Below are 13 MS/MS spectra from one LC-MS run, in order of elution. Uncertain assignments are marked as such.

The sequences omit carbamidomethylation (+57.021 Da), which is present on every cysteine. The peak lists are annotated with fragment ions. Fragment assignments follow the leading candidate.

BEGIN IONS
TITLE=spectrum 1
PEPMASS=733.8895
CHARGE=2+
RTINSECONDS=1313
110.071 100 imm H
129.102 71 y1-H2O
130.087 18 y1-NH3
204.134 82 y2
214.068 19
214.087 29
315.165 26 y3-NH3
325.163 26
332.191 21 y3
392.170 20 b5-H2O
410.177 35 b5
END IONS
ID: TGGHGIAQATQLQGK (tentative, 60%)

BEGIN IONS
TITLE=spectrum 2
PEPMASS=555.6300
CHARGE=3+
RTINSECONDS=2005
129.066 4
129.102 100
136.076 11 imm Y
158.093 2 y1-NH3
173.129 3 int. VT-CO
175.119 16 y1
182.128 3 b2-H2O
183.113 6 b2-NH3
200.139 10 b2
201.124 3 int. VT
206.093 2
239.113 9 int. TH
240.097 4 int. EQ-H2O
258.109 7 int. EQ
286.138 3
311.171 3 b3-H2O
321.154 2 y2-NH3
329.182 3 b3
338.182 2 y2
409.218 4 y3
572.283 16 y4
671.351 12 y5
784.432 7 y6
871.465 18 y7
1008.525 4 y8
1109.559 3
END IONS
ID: AKEQVTHSLVYAYR (firm, 99%)
Error: -0.0 ppm; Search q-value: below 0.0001; From protein: Large ribosomal subunit protein bL20 (rplT, A0A147F3R0)

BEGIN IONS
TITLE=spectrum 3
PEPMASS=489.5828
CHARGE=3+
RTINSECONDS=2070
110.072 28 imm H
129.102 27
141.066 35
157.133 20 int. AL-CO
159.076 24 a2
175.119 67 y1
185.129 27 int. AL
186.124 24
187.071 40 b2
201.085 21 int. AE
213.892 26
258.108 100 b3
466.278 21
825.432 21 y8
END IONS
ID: ADAALAEGLNTHAGR (good, 90%)
Error: -0.5 ppm; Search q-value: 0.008

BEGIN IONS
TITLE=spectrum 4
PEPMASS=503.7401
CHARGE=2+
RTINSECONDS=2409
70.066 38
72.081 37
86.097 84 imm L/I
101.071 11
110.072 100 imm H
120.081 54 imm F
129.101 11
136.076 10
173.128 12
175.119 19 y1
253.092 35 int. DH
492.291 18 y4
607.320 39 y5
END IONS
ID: FDHDFIGR (good, 90%)
Error: -1.2 ppm; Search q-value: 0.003

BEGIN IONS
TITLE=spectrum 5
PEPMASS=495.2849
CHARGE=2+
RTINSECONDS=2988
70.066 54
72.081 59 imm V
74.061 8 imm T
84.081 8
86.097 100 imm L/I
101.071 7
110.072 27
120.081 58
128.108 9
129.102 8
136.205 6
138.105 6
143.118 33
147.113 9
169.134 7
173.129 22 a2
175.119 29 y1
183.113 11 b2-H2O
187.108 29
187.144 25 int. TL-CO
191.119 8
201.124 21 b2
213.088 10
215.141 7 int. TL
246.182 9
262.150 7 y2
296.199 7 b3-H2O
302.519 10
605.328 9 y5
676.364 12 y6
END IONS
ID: VTLATLESR (firm, 99%)
Error: -0.1 ppm; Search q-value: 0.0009

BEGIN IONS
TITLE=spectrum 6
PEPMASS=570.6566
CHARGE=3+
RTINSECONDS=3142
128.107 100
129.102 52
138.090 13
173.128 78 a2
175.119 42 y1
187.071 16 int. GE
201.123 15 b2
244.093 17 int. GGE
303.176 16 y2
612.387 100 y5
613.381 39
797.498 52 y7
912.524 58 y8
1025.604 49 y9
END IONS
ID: VTGGEQLLDGKPVLQR (good, 90%)
Error: +0.5 ppm; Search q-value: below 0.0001

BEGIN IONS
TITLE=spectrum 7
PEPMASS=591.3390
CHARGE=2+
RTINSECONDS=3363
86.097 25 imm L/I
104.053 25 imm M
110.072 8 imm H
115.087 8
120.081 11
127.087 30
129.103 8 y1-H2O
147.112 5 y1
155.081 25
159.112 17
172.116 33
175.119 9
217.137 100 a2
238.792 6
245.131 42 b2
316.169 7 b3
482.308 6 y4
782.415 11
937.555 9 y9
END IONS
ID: MLAAALEHVVK (good, 90%)
Error: -0.3 ppm; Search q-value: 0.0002

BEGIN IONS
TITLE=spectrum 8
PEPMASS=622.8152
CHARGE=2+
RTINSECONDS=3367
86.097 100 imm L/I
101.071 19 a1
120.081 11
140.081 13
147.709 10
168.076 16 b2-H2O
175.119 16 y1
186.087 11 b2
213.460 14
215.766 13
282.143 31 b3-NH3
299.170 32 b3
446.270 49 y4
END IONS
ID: QGLQDAADALSR (good, 90%)
Error: +0.1 ppm; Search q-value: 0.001

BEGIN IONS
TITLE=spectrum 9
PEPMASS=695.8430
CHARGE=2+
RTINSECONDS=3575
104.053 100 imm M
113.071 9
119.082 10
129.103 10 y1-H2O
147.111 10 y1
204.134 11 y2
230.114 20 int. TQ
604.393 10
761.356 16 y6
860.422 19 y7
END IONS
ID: LGMTQVWNEQGK (good, 90%)
Error: +0.3 ppm; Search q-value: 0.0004

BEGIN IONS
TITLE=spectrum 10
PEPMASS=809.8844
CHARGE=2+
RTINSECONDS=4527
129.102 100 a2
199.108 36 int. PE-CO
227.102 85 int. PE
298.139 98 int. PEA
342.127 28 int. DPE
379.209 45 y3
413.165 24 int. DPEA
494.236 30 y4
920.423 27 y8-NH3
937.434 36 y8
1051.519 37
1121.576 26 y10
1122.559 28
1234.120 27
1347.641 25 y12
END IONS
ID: GVDPEAIQTVDDFGR (good, 90%)
Error: -5.7 ppm; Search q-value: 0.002

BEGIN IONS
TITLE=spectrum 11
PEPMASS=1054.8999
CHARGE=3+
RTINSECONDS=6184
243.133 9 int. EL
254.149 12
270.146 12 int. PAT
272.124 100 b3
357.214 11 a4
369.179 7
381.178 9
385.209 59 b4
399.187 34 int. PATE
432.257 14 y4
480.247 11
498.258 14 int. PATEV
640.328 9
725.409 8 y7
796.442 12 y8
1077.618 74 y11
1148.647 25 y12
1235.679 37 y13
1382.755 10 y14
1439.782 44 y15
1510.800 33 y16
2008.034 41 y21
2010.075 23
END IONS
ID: AAELIGETVATVPATEVAGFSAPALAGHVGSLR (good, 90%)
Error: +1.8 ppm; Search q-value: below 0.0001

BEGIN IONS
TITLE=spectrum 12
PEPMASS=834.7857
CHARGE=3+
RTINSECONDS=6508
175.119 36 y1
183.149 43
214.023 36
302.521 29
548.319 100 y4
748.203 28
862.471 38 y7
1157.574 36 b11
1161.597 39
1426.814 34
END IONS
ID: GTDIVRVPFGDALGELNTVPLYR (tentative, 60%)

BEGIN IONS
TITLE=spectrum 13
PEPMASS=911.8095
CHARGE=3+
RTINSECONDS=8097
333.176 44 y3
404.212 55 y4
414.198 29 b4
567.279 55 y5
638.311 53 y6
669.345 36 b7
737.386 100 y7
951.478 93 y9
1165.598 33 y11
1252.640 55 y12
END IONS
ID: LDGQVGVIGNGAGLVMSTLDVVAYAGEK (good, 90%)
Error: +0.4 ppm; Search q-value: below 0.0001

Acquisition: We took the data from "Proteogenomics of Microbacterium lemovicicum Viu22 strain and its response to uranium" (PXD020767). The sample comes from Microbacterium sp. LEw-1055. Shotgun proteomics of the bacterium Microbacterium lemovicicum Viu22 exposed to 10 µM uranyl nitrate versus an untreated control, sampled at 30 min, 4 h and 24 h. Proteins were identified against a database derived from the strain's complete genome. Sample details: strain: Viu22. The digest was prepared with trypsin. Recorded on Q Exactive HF.